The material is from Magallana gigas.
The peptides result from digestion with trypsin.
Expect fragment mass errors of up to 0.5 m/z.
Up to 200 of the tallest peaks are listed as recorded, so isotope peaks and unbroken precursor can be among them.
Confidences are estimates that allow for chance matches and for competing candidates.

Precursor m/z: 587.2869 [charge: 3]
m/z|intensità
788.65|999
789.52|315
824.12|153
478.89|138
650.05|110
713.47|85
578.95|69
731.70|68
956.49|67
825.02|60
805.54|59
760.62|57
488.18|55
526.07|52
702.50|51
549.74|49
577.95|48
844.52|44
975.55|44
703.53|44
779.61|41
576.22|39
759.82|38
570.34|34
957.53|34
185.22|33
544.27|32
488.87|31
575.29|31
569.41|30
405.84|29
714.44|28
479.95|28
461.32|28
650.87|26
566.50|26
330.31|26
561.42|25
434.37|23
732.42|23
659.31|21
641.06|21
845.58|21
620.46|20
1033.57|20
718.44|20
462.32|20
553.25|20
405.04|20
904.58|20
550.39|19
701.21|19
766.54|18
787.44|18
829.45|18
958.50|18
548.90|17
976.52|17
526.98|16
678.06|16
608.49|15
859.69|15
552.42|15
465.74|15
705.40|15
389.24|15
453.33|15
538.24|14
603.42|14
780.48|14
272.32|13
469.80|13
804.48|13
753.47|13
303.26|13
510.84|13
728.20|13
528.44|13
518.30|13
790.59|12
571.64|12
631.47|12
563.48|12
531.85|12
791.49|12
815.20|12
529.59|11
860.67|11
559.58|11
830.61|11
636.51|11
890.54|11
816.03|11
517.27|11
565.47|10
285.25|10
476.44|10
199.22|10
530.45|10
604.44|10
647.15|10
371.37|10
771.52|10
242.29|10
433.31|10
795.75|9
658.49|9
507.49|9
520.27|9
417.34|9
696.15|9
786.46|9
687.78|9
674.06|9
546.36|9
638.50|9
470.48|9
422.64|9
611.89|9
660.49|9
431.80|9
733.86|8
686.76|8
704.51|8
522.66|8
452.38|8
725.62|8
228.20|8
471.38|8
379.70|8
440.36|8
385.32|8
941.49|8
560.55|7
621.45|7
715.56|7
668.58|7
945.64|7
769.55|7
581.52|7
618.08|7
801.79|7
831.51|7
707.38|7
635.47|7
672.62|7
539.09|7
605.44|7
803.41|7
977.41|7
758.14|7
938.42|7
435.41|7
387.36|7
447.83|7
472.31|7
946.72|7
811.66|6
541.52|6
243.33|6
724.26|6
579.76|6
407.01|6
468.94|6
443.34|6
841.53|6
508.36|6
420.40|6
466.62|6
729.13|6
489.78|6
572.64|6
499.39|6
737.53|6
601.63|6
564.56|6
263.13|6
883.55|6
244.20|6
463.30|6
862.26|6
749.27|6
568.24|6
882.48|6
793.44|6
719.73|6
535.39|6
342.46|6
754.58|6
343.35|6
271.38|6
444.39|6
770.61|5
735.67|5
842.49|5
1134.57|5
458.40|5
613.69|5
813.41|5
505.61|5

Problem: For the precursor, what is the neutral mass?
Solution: 1758.839 Da, where the mass equals 3 times (m/z − 1.00728).

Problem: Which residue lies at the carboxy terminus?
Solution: R, that is, arginine.

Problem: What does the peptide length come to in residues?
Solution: A total of 16 residues.

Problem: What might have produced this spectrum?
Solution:
- LAGGYENVPTVDTHMR	0.99

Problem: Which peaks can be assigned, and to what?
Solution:
  185.22 b2
  330.31 y5 2+
  478.89 y8 2+
  544.27 y4
  650.05 y11 2+
  759.82 y13 2+
  788.65 y14 2+
  824.12 y15 2+
  956.49 y8
  957.53 y8 isotope